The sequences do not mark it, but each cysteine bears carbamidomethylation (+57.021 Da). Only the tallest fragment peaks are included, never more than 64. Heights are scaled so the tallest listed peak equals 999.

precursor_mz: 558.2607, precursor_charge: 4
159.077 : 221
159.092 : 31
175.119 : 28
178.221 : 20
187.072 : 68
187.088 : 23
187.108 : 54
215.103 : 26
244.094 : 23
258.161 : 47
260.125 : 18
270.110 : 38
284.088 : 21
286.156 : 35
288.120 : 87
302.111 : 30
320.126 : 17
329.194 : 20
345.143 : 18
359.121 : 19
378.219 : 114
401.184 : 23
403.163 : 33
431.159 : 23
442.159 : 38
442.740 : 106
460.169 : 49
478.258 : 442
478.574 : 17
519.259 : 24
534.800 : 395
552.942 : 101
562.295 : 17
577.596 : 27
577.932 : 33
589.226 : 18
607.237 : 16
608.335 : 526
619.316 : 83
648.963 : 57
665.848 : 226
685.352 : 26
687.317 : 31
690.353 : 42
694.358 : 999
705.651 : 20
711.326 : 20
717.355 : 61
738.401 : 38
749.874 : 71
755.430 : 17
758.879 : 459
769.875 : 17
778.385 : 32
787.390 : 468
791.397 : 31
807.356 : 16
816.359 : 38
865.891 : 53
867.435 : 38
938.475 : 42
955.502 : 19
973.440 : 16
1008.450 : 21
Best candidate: VWDVVEEHDIGCTAGSGKDR
Certainty: 0.90
Chemical formula: C93H144N28O34S
Cleavages seen: 12 of 19
Precursor neutral mass: 2229.014 Da
Order taken from the database: V1-W2, H8-I10, G11-C12, G17-D19
Annotated peaks: 159.09 is y4^3, 175.12 is y1, 258.16 is a2, 286.16 is b2, 401.18 is b3, 562.30 is y5, 577.60 is y16^3, 577.93 is y16^3 isotope, 619.32 is y6, 648.96 is y18^3, 687.32 is y13^2, 690.35 is y7, 791.40 is y8, 807.36 is y15-18^2, 816.36 is y15^2, 865.89 is y16^2, 1008.45 is y10

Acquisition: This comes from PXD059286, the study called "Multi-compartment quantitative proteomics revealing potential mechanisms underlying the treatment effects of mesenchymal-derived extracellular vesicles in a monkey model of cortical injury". Sample origin: Macaca mulatta. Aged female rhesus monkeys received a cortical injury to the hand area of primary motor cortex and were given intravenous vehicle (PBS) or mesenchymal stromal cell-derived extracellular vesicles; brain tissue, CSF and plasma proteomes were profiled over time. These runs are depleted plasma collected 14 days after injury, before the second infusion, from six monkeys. Sample conditions: material: depleted plasma; health: cortical injury of primary motor cortex; time: 14 days after injury (before second infusion). Digest: trypsin. The spectra come from Orbitrap Fusion Lumos, and fragmentation was by HCD.